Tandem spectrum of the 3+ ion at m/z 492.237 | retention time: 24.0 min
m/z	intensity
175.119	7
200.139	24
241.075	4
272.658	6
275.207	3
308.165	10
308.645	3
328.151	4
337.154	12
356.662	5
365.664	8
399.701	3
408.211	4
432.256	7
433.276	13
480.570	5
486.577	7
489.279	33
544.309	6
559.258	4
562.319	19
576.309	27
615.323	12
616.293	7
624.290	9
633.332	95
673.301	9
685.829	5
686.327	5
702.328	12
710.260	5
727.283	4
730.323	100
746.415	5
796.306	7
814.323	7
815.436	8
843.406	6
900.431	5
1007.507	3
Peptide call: NICHGSDSVESAKK
ID confidence: 0.99
PTMs: none
Theoretical neutral mass: 1473.6882 Da
Intensity explained: 20%
Backbone bonds with an ion: 7 of 13
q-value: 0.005
Protein: Nucleoside diphosphate kinase (BV898_10247, A0A1W0WKC0)
Position in protein: 115-128
Protein's organism: Hypsibius exemplaris
Residues the ladder does not order: N1-I2, C3-H4, G5-D7, S11-A12
Assigned peaks: 200.139: a2 | 272.658: y5-H2O^2 | 275.207: y2 | 433.276: y4 | 544.309: y5-H2O | 562.319: y5 | 624.290: y12^2 | 710.260: b7-NH3 | 727.283: b7 | 796.306: b8-H2O | 814.323: b8 | 1007.507: y10

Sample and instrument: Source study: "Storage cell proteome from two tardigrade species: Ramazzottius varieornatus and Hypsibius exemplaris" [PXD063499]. The study's record names Ramazzottius varieornatus and Hypsibius exemplaris. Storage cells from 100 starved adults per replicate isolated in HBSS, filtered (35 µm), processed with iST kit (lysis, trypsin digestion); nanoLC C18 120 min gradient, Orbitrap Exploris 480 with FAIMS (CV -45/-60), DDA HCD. Recorded for this sample: material: storage cells; treatment: starved 48 h. Proteolytic enzyme: trypsin. Acquired on Orbitrap Exploris 480 with HCD.